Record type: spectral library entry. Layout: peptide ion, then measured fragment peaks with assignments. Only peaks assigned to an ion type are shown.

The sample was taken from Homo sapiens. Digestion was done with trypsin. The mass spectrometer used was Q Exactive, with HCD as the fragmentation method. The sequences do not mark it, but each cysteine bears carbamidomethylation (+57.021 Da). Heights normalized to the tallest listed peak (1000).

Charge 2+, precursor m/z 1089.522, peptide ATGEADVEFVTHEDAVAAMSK
mz: 1813.801; height: 268; label: b18
mz: 1748.797; height: 141; label: y16
mz: 1742.763; height: 287; label: b17
mz: 1671.735; height: 384; label: b16
mz: 1633.793; height: 199; label: y15
mz: 1572.697; height: 173; label: b15
mz: 1534.709; height: 711; label: y14
mz: 1501.646; height: 208; label: b14
mz: 1405.674; height: 632; label: y13
mz: 1258.633; height: 567; label: y12
mz: 1257.577; height: 115; label: b12
mz: 1159.553; height: 1000; label: y11
mz: 1120.536; height: 124; label: b11
mz: 1080.497; height: 321; label: precursor-18^2
mz: 1003.465; height: 185; label: y19^2
mz: 921.445; height: 339; label: y9
mz: 920.407; height: 145; label: b9
mz: 910.439; height: 162; label: y17^2
mz: 874.927; height: 129; label: y16^2
mz: 836.383; height: 162; label: b16^2
mz: 817.397; height: 256; label: y15^2
mz: 792.388; height: 147; label: y8
mz: 787.354; height: 187; label: b15^2+i
mz: 786.854; height: 127; label: b15^2
mz: 773.334; height: 233; label: b8
mz: 677.367; height: 246; label: y7
mz: 644.296; height: 214; label: b7
mz: 626.275; height: 111; label: b7-18
mz: 606.337; height: 136; label: y6
mz: 545.223; height: 345; label: b6
mz: 507.266; height: 528; label: y5
mz: 436.221; height: 406; label: y4
mz: 365.192; height: 493; label: y3
mz: 258.112; height: 148; label: internal GEA
mz: 234.148; height: 461; label: y2
Match probability: 99%